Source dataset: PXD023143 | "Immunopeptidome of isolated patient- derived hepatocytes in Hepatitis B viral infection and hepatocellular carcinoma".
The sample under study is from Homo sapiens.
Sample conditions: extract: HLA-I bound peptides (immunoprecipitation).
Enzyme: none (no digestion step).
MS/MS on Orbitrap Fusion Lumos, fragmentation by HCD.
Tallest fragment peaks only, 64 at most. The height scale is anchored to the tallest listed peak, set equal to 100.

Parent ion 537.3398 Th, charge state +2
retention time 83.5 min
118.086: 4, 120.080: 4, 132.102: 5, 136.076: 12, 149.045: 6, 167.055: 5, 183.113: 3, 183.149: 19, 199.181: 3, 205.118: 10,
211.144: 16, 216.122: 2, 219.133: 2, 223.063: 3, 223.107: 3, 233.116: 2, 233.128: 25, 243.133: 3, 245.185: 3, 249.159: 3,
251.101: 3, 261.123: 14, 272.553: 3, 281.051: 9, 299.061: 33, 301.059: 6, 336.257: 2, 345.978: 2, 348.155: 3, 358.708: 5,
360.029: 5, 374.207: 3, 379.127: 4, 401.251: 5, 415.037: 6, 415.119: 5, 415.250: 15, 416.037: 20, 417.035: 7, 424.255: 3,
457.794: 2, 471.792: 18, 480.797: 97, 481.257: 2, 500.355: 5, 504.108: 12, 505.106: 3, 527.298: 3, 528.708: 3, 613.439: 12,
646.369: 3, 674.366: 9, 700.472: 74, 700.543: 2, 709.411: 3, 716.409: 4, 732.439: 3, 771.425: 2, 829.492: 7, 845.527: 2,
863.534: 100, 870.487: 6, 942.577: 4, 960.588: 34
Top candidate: LPYSIRVLL
Match confidence: confident, 99%
Modified residues: none
Molecular formula: C52H88N12O12
Matched intensity: 68%
Neutral mass: 1072.665 Da
Assignments: y_1 = 132.10 | imm Y = 136.08 | a_2 = 183.15 | b_2 = 211.14 | internal YS-CO = 223.11 | internal PY-CO = 233.13 | y_2 = 245.19 | internal YS = 251.10 | internal PY = 261.12 | internal PYS = 348.16 | b_3 = 374.21 | b_7²⁺ = 415.25 | b_8²⁺ = 471.79 | y_8²⁺ = 480.80 | y_4 = 500.36 | y_5 = 613.44 | y_6 = 700.47 | internal PYSIRV = 716.41 | b_7 = 829.49 | y_7-H2O = 845.53 | y_7 = 863.53 | b_8 = 942.58 | y_8 = 960.59